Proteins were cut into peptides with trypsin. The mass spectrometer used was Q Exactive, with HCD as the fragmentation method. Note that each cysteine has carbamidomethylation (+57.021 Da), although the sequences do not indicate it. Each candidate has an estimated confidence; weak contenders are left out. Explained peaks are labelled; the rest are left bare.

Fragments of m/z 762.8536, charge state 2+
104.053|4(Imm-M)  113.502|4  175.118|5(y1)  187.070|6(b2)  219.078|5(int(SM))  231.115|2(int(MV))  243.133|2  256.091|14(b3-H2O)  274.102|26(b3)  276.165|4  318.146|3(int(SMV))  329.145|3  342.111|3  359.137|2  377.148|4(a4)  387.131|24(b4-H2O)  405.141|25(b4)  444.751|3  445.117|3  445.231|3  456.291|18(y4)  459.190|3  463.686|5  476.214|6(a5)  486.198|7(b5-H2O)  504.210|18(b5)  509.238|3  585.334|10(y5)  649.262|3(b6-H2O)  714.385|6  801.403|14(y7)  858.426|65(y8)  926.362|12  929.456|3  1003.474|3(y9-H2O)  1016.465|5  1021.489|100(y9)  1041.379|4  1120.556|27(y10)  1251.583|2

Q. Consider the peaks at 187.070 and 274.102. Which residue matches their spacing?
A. It works out to 87.032, which fits serine (S) (residue mass 87.032).

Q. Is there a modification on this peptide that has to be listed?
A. None.

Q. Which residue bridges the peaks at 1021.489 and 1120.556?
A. Measured gap 99.067 versus residue mass 99.068: a match to valine (V).

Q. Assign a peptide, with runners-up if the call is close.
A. DASMVYGSEEPLAR
Chance of being right: 0.99

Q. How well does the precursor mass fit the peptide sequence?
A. The error is 0.0 ppm relative to the theoretical m/z of 762.8536.